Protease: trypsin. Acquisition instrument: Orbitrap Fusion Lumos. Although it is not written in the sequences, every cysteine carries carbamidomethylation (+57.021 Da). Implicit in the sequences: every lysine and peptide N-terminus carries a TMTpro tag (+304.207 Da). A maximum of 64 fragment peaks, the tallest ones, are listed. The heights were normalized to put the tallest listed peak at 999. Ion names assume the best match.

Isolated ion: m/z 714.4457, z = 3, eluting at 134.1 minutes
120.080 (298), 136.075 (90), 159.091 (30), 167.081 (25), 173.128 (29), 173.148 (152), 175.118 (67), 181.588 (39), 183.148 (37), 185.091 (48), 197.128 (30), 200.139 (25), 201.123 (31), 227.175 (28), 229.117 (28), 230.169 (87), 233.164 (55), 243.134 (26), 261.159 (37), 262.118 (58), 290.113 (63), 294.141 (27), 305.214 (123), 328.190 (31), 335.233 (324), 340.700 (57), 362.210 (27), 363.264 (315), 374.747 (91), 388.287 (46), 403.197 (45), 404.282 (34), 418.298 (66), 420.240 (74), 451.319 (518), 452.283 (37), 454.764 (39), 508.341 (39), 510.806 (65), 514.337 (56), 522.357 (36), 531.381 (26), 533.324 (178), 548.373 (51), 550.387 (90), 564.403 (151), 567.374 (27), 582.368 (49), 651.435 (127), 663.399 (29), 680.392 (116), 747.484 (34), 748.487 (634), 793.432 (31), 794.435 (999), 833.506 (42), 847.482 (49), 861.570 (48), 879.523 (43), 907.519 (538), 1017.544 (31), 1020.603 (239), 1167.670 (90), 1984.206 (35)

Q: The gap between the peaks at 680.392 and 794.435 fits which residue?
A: It works out to 114.043, which fits asparagine (N) (residue mass 114.043).

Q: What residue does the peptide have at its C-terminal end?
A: K (lysine).

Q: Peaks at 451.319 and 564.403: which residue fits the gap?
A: Observed 113.084, residue mass 113.084, matched to leucine or isoleucine (L/I).

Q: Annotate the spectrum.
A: 451.319: y1 +K | 564.403: y2 +L | 651.435: y3 +S | 748.487: y4 +P | 374.747: y4++ | 861.570: y5 +L | 420.240: b1 +D | 533.324: b2 +I | 680.392: b3 +F | 794.435: b4 +N | 907.519: b5 +L | 1020.603: b6 +L | 1167.670: b7 +F | 879.523: a5 | 167.081: internal-PS-H2O | 173.128: internal-SL-CO | 185.091: internal-PS | 201.123: internal-SL | 227.175: internal-LL | 233.164: internal-IF-CO | 261.159: internal-IF | 262.118: internal-FN | 120.080: Imm-F | 305.214: cleaved tag

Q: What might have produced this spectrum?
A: DIFNLLFLLPSLK [99%]

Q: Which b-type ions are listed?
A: b1, b2, b3, b4, b5, b6 and b7.